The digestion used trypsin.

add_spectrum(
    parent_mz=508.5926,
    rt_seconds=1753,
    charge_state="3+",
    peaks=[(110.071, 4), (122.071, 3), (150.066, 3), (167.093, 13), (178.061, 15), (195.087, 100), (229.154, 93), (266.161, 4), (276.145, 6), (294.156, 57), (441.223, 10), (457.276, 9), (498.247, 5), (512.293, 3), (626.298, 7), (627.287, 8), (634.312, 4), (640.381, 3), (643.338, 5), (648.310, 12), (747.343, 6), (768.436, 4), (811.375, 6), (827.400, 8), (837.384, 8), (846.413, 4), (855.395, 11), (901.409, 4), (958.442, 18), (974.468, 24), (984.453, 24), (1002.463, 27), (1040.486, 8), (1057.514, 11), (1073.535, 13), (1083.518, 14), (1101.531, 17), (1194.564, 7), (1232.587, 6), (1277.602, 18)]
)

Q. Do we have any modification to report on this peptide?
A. No.

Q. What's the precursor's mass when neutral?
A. Using (m/z − 1.00728) × 3, the mass is 1522.756 Da.

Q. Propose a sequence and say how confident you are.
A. GHVFGEEQRPGTPL
Confidence: 0.99
Alternatives: none

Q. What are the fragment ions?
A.
110.071,imm(H)
167.093,a2
195.087,b2
229.154,y2
266.161,a3
276.145,b3-H2O
294.156,b3
441.223,b4
498.247,b5
627.287,b6
640.381,y6
648.310,b12(2+)
768.436,y7
1040.486,b9
1194.564,b11
1277.602,b12-H2O

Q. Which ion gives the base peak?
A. The annotation at m/z 195.087 is b2, which stands for the first 2 residues (GH), charge 1+.

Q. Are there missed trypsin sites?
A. No missed sites.

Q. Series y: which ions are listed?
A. y2, y6 and y7.

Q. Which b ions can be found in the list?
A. b2, b3, b4, b5, b6, b9, b11 and b12.